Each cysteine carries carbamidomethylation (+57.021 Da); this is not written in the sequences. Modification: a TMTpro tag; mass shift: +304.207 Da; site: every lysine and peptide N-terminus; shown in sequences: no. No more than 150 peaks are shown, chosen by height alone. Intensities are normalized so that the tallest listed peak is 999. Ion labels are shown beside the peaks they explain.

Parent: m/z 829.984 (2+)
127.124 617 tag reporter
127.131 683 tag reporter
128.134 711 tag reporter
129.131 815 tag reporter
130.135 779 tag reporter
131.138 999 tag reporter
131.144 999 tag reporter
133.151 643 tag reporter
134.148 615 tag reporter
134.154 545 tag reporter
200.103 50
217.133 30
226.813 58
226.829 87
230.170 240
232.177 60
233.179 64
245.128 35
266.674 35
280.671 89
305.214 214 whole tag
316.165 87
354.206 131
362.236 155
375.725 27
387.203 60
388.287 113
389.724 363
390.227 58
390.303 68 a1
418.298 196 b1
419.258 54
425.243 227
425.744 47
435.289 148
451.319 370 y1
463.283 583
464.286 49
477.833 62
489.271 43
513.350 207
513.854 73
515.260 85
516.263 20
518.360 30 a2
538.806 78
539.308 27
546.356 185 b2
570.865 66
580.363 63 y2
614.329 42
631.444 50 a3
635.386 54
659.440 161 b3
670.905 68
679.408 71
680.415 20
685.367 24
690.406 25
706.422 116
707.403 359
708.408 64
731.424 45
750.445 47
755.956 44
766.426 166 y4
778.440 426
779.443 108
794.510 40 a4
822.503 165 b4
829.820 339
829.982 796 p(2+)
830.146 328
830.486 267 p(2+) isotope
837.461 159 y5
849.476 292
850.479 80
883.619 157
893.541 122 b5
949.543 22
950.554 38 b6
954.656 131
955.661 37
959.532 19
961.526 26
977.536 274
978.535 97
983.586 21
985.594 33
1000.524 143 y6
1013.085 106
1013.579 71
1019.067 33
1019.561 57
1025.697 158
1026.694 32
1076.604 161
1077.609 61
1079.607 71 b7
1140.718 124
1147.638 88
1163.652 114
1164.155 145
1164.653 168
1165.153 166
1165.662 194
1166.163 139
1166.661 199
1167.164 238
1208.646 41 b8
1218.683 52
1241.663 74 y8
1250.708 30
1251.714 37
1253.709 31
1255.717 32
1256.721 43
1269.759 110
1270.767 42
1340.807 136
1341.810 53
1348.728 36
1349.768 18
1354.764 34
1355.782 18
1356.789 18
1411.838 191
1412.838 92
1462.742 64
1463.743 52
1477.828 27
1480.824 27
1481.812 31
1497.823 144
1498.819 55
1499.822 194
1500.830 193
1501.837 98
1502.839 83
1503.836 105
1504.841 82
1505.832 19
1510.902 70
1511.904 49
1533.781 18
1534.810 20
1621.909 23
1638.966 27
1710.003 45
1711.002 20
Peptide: LQLYAGEEK, 99%
Mods: only the fixed ones
Share of listed intensity explained: 48%
Cleavages seen: 8 of 8
Protein's organism: Bdellovibrio bacteriovorus
Observed mass: 1657.953 Da
Order taken from the database: none
Likely also present: GTPFAAQVAAEDAAKK [z=3] - b2 463.283, b4 707.403, b5 778.440, b6 849.476, y2 883.619, y3 954.656, b7 977.536, y4 1025.697, b8 1076.604, y5 1140.718, b9 1147.638, b10 1218.683, y6 1269.759, y7 1340.807, y8 1411.838, b12 1462.742, y9 1510.902, b13 1533.781, y10 1638.966, y11 1710.003

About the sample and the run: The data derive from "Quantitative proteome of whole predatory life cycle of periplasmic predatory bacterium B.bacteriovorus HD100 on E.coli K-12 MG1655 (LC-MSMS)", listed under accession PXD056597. The sample under study is from Bdellovibrio bacteriovorus HD100. Conditions of this sample: strain: HD100 and K-12 MG1655; material: cell pellet; genotype: wild type; medium: Ca/HEPES buffer. Digestion protease: trypsin. What were the spectra measured on? Orbitrap Fusion Lumos.